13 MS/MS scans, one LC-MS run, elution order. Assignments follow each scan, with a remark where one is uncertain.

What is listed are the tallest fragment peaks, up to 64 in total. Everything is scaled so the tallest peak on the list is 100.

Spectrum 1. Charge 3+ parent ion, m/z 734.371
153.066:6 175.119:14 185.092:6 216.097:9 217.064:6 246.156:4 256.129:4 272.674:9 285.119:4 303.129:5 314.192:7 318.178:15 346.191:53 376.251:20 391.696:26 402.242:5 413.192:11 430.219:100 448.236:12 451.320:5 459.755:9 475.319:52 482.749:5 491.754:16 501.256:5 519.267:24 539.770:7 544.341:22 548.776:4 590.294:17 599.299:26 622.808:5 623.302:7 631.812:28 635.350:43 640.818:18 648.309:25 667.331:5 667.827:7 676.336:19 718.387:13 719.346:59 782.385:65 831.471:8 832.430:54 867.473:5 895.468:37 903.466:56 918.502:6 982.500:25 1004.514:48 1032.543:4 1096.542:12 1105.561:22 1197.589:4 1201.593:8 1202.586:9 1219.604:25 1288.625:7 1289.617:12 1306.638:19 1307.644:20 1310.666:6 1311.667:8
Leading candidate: (tmtpro)-AVC(cam)M(ox)LSNTTAIAEAW(ox)AR
Certainty: 0.75
Fragment annotation:
430.219  y3-H2O
782.385  b4
719.346  y6
903.466  y8
832.430  y7
475.319  b2
1004.514  y9
635.350  b3
895.468  b5
982.500  b6
648.309  y5
1219.604  y11
519.267  y4
1105.561  y10
376.251  b1
1307.644  y12 13C
1306.638  y12
175.119  y1
718.387  b4-CH4SO
1289.617  y12-NH3
1096.542  b7
216.097  internal-NT
1202.586  y11-NH3
1201.593  y11-H2O
831.471  b5-CH4SO
1288.625  y12-H2O
918.502  b6-CH4SO
501.256  y4-H2O
867.473  a5
303.129  internal-SNT
285.119  internal-SNT-H2O
1197.589  b8
1032.543  b7-CH4SO
246.156  y2

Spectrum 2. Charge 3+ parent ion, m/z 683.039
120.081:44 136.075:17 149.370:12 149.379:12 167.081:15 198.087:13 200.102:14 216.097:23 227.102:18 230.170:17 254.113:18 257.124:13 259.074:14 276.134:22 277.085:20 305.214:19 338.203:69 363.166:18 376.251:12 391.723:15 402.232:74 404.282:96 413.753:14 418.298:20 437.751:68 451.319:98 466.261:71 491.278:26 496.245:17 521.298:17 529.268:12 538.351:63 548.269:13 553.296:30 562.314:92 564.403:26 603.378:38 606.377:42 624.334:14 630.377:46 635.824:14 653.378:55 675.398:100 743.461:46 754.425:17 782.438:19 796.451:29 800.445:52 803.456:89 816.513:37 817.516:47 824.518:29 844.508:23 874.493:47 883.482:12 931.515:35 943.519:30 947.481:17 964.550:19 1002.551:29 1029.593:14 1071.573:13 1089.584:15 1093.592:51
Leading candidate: (tmtpro)-VPELTQQM(ox)FDSK(tmtpro)
Certainty: 0.99
Chemical formula: C78[13C]14H149N17[15N]4O28S
Intensity explained: 31%
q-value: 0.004
Peptide ends: one end was not made by the enzyme
Fragment annotation:
451.319  y1
404.282  b1
538.351  y2
653.378  y3
800.445  y4
630.377  b3
743.461  b4
120.081  imm(F)
816.513  a5
844.508  b5
782.438  y4-H2O
305.214  whole tag
947.481  y5
391.723  y4-H2O++
883.482  y5-CH4SO
529.268  y6-H2O++

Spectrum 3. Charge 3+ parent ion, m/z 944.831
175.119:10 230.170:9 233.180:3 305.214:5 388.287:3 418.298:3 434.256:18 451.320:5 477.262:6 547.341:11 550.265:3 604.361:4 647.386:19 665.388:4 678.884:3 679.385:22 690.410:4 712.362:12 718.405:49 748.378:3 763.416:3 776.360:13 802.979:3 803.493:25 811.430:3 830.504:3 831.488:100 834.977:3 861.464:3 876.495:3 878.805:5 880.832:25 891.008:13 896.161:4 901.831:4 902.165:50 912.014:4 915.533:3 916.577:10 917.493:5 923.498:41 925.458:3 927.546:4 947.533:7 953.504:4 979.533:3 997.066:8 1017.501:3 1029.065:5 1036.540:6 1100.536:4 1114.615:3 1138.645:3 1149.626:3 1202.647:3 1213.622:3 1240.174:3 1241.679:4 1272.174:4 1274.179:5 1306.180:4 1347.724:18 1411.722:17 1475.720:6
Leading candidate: (tmtpro)-GDTSMLK(tmtpro)PTLM(diox)AAVPEIM(ox)DR
Certainty: 0.35
Fragment annotation:
923.498  precursor-CH4SO+++
776.360  y6
712.362  y6-CH4SO
175.119  y1
477.262  b2
305.214  whole tag
1029.065  b14++
953.504  y14-H2O++
1272.174  b18++
1017.501  y9
550.265  y4
811.430  y7-CH4SO
979.533  b13++

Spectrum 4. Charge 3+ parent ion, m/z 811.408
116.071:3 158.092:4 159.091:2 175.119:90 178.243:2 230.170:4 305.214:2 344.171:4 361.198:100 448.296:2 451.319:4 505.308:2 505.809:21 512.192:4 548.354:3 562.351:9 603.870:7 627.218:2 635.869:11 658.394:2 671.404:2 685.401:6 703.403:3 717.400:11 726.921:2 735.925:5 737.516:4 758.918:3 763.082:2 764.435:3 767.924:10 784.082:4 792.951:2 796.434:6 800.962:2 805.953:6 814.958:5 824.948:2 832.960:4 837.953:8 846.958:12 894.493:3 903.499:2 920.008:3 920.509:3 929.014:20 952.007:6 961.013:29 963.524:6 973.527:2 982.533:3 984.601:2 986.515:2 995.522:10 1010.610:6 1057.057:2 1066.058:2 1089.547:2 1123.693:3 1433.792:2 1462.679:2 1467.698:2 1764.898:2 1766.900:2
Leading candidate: (tmtpro)-K(tmtpro)GTDIM(ox)YTGTLDC(triox)WR
Certainty: 0.90
Chemical formula: C92[13C]14H168N22[15N]4O34S2
Intensity explained: 72%
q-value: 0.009
Protein's organism: Homo sapiens
Fragment annotation:
361.198  y2
175.119  y1
961.013  b12++
505.809  b4++
846.958  b10++
717.400  b7++
635.869  b6++
767.924  b8++
562.351  b5++
837.953  b10-H2O++
952.007  b12-H2O++
796.434  b9++
1010.610  b4
344.171  y2-NH3
737.516  b1
512.192  y3
158.092  y1-NH3
1123.693  b5
894.493  b11-H2O++
758.918  b8-H2O++
159.091  imm(W)
903.499  b11++
448.296  b3++
627.218  y4
305.214  whole tag
1433.792  b7

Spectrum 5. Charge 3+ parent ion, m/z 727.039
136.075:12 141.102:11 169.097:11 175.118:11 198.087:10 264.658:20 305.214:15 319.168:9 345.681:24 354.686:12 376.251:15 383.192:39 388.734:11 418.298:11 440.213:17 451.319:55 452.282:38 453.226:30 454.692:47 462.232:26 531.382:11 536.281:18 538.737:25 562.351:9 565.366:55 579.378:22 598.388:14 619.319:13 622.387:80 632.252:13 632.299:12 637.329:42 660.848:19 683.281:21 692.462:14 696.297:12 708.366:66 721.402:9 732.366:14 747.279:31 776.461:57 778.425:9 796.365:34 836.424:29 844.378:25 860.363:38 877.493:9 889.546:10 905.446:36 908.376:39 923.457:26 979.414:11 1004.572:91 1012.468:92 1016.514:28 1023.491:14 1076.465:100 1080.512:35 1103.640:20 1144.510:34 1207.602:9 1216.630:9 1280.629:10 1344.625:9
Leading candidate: (tmtpro)-FIGPGIDVPAPDM(ox)STGER
Certainty: 0.99
Chemical formula: C89[13C]7H152N22[15N]2O31S
Intensity explained: 47%
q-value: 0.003
Protein's organism: Homo sapiens
Peptide ends: one end was not made by the enzyme
Fragment annotation:
1076.465  y10
1012.468  y10-CH4SO
1004.572  b7
622.387  b3
776.461  b5
565.366  b2
454.692  y8++
383.192  internal-PGID
908.376  y8
452.282  b1
462.232  y4
844.378  y8-CH4SO
538.737  y10++
1103.640  b8
305.214  whole tag
632.299  y6-CH4SO
696.297  y6
175.118  y1
979.414  y9
889.546  b6

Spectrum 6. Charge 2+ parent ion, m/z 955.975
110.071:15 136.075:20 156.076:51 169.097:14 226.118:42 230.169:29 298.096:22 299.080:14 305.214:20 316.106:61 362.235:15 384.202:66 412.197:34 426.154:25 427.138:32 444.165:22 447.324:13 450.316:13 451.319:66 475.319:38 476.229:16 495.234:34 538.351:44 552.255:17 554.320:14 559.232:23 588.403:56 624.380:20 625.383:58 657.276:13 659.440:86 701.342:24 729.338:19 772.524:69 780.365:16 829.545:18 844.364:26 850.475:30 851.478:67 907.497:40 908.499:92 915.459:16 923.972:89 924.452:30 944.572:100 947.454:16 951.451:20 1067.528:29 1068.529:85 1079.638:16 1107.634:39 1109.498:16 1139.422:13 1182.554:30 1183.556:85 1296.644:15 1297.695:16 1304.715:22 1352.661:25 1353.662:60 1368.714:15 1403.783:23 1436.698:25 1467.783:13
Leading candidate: (tmtpro)-GLLALGDYM(ox)NVQC(cam)H
Certainty: 0.99
Chemical formula: C76[13C]7H132N20[15N]2O25S2
Intensity explained: 42%
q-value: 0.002
Protein's organism: Homo sapiens
Peptide ends: one end was not made by the enzyme
Fragment annotation:
944.572  b7
923.972  precursor-CH4SO++
659.440  b4
772.524  b5
316.106  y2
588.403  b3
156.076  y1
1107.634  b8
475.319  b2
427.138  y3-NH3
426.154  y3-H2O
1403.783  b11-CH4SO
1304.715  b10-CH4SO
298.096  y2-H2O
444.165  y3
305.214  whole tag
136.075  imm(Y)
829.545  b6
1079.638  a8
947.454  precursor-NH3++
1368.714  b10
110.071  imm(H)
362.235  b1
657.276  y5
1467.783  b11
447.324  a2
1139.422  y9

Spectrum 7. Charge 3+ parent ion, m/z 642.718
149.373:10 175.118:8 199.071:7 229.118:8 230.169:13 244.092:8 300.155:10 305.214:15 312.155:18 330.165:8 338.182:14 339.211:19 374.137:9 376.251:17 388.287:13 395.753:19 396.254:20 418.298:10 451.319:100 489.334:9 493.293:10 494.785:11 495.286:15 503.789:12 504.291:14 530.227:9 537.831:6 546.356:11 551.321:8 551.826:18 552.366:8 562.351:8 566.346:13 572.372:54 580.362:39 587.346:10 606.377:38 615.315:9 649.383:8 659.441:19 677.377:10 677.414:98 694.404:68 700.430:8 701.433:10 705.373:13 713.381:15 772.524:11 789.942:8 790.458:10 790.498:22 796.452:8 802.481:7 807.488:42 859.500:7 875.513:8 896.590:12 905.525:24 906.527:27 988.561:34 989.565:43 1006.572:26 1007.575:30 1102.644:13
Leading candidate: (tmtpro)-TSIAIDTIINQ(deam)K(tmtpro)
Certainty: 0.99
Chemical formula: C73[13C]14H150N16[15N]4O27
Intensity explained: 54%
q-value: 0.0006
Protein's organism: Homo sapiens
Fragment annotation:
451.319  y1
677.414  b4
694.404  y3
807.488  y4
580.362  y2
606.377  b3
988.561  b7-H2O
1007.575  b7 13C
906.527  b6 13C
1006.572  b7
905.525  b6
790.498  b5
312.155  internal-IDT-H2O
305.214  whole tag
300.155  internal-AID
790.458  y4-NH3
677.377  y3-NH3
493.293  b2
229.118  internal-ID
562.351  y2-H2O
244.092  internal-NQ(deam)
330.165  internal-IDT

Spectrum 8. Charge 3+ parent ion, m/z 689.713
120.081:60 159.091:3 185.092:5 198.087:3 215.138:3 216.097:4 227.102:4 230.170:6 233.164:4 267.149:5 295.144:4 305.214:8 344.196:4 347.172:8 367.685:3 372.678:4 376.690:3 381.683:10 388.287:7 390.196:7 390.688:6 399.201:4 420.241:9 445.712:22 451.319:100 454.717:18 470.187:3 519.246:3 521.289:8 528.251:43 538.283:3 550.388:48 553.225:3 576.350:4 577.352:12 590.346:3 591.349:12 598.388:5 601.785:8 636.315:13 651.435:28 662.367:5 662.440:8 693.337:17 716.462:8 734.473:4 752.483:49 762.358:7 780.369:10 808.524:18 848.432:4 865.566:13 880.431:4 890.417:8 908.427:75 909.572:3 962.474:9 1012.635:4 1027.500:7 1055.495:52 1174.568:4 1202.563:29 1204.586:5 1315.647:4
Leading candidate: (tmtpro)-DTN(deam)GSQFFITTVK(tmtpro)
Certainty: 0.99
Chemical formula: C81[13C]14H149N17[15N]4O29
Intensity explained: 68%
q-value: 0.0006
Protein's organism: Homo sapiens
Fragment annotation:
451.319  y1
908.427  b6
120.081  imm(F)
1055.495  b7
752.483  y4
550.388  y2
1202.563  b8
651.435  y3
693.337  b4
636.315  b3
865.566  y5
780.369  b5
420.241  b1
305.214  whole tag
890.417  b6-H2O
521.289  b2
762.358  b5-H2O
1027.500  a7
267.149  internal-FF-CO
216.097  internal-SQ
1174.568  a8
1012.635  y6
295.144  internal-FF
1315.647  b9
880.431  a6
734.473  y4-H2O
215.138  internal-IT
198.087  internal-SQ-H2O

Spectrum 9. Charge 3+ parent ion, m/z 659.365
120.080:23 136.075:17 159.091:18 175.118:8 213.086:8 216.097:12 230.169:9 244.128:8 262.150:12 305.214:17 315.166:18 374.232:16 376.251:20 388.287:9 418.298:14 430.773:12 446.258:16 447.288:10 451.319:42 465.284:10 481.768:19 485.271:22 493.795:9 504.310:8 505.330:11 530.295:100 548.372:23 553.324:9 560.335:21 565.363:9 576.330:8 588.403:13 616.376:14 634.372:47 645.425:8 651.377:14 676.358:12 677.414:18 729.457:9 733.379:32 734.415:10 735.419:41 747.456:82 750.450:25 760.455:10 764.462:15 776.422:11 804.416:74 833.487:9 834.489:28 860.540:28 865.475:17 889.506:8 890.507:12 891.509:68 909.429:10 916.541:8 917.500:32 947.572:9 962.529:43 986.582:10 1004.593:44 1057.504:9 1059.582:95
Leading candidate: (tmtpro)-AANN(deam)GALPPDLSYIVR
Certainty: 0.85
Alternatives: (tmtpro)-AAN(deam)NGALPPDLSYIVR (0.10)
Too few site-determining ions to place the modification firmly.
Chemical formula: C82[13C]7H143N21[15N]2O27
Intensity explained: 39%
Protein's organism: Homo sapiens
Fragment annotation for the first candidate:
530.295  y9++
1059.582  y9
804.416  b6
962.529  y8
917.500  b7
733.379  b5
750.450  y6
376.251  b1
481.768  y8++
865.475  y7
305.214  whole tag
136.075  imm(Y)
676.358  b4
776.422  a6
447.288  b2
175.118  y1
889.506  a7

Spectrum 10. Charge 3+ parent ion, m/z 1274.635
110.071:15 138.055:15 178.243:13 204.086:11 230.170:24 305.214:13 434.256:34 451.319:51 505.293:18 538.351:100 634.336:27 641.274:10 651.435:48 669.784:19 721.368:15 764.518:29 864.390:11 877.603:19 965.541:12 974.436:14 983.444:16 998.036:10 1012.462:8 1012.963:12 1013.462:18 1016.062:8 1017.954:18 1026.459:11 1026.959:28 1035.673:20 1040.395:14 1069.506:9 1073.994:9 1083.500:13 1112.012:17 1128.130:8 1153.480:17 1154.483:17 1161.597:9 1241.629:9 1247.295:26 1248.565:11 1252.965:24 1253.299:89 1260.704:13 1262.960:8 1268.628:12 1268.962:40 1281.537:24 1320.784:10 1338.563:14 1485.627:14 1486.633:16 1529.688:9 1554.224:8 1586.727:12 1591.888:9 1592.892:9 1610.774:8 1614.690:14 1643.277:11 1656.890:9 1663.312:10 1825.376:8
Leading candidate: (tmtpro)-EAESCDCLQGFQLTHSLGGGTGSGM(ox)GTLLISK(tmtpro)
Certainty: 0.60
Alternatives: (tmtpro)-EAESCDCLQGFQLTHSLGGGTGSGM(ox)GTLLLSK(tmtpro) (0.30)
The I/L forms fit the peaks equally well.
Fragment annotation for the first candidate:
538.351  y2
1253.299  precursor-CH4SO+++
451.319  y1
651.435  y3
1268.962  precursor-NH3+++
434.256  b1
764.518  y4
634.336  b3
1035.673  y7
877.603  y5
505.293  b2
110.071  imm(H)
721.368  b4
305.214  whole tag
1268.628  precursor-H2O+++
1248.565  b22++
1592.892  y15-CH4SO 13C
1529.688  b28++
1591.888  y15-CH4SO

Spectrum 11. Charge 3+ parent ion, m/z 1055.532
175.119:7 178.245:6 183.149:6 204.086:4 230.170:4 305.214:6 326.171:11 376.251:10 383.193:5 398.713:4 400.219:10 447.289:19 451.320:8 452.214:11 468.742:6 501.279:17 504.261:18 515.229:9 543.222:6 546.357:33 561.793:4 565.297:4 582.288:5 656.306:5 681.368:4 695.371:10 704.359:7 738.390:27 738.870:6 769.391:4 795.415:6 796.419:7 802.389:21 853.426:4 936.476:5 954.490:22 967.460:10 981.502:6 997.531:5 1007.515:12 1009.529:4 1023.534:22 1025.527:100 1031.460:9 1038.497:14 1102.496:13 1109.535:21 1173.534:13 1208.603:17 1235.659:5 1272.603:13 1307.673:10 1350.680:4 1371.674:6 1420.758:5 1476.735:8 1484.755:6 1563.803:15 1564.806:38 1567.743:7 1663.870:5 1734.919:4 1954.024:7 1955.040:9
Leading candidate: (tmtpro)-NM(diox)ITGTAPLDGC(cam)ILVVAANDGPM(ox)PQTR
Certainty: 0.85
Chemical formula: C126[13C]7H223N35[15N]2O45S3
Intensity explained: 59%
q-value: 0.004
Protein's organism: Homo sapiens
Fragment annotation:
1025.527  b7
738.390  y7-CH4SO
954.490  b6
1109.535  y11-CH4SO
802.389  y7
1208.603  y12-CH4SO
501.279  y4
1038.497  y10-CH4SO
1173.534  y11
1102.496  y10
1272.603  y12
1007.515  b7-H2O
326.171  internal-PLD
1307.673  y13-CH4SO
695.371  b3
967.460  y9-CH4SO
1031.460  y9
796.419  b4
1567.743  b12
175.119  y1
1484.755  y14
543.222  internal-PLDGC(cam)
305.214  whole tag
1371.674  y13
383.193  internal-PLDG
1235.659  b9
936.476  b6-H2O
1420.758  y14-CH4SO
582.288  b2
997.531  a7
656.306  internal-PLDGC(cam)I
681.368  y6-CH4SO
1350.680  b10

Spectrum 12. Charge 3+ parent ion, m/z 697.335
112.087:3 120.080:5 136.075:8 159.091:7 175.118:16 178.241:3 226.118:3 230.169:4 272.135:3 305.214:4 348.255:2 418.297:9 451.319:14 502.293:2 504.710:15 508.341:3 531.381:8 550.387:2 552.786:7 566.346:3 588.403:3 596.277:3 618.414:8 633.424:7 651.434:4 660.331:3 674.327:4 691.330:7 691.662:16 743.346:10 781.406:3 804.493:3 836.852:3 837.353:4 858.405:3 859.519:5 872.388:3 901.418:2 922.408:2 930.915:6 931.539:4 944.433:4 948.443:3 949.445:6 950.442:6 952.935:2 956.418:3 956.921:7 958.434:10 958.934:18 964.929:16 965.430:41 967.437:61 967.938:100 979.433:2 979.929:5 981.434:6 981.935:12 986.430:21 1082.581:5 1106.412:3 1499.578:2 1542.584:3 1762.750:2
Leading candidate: (tmtpro)-LISWYDNEFGYSNR plus a sodium ion in place of a proton (+21.982 Da), site not determined
Certainty: 0.90
Protein's organism: Homo sapiens
Fragment annotation:
986.430  y8
691.662  precursor-NH3+++
175.118  y1
743.346  y6
418.297  b1
136.075  imm(Y)
618.414  b3
531.381  b2
691.330  precursor-H2O+++
159.091  imm(W)
120.080  imm(F)
837.353  y13++ 13C
305.214  whole tag
112.087  imm(R-NH3)
596.277  y5
1106.412  y9-NH3
836.852  y13++
272.135  y2-NH3
872.388  y7
804.493  b4
1542.584  y12-NH3

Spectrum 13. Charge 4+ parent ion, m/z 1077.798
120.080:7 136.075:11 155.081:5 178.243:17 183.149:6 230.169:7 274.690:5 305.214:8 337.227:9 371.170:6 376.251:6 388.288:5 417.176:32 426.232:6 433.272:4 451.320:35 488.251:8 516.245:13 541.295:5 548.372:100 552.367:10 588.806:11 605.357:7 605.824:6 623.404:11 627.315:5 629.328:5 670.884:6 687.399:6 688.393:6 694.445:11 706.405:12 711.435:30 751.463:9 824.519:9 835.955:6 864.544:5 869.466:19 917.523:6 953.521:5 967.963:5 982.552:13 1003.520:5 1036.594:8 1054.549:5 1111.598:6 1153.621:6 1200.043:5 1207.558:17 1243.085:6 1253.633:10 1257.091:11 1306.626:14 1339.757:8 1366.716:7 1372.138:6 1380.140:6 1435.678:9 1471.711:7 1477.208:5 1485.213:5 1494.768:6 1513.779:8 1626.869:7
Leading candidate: (tmtpro)-GATATYIEEDDVN(deam)NYSIHDVVM(ox)PLPGFDVIYPK(tmtpro)
Certainty: 0.40
Alternatives: (tmtpro)-GATATYIEEDDVNN(deam)YSIHDVVM(ox)PLPGFDVIYPK(tmtpro) (0.35)
Too few site-determining ions to place the modification firmly.
Fragment annotation for the first candidate:
548.372  y2
451.320  y1
417.176  internal-PGFD
711.435  y3
869.466  b6
1207.558  b19++
1306.626  b21++
516.245  internal-PGFDV
982.552  b7
706.405  b5
1257.091  b20++
136.075  imm(Y)
824.519  y4
1339.757  y9
305.214  whole tag
605.357  b4
120.080  imm(F)
688.393  b5-H2O
1380.140  b22++
1111.598  b8
155.081  internal-PG
1485.213  b24++
627.315  internal-PLPGFD
274.690  y2++
629.328  internal-PGFDVI
433.272  b2

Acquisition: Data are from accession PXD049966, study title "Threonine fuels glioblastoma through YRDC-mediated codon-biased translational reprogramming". Sample: Homo sapiens. The study asks how threonine and the tRNA t6A-modifying enzyme YRDC support elevated translation in glioblastoma stem cells. Proteomes of patient-derived glioblastoma stem cells grown in control or threonine-altered medium were compared using multiplexed TMTpro labelling. Recorded for this sample: strain: GSC456; material: glioblastoma stem cells; health: glioblastoma; fraction: 04. Proteins were digested with trypsin. These are HCD spectra acquired on Orbitrap Fusion Lumos.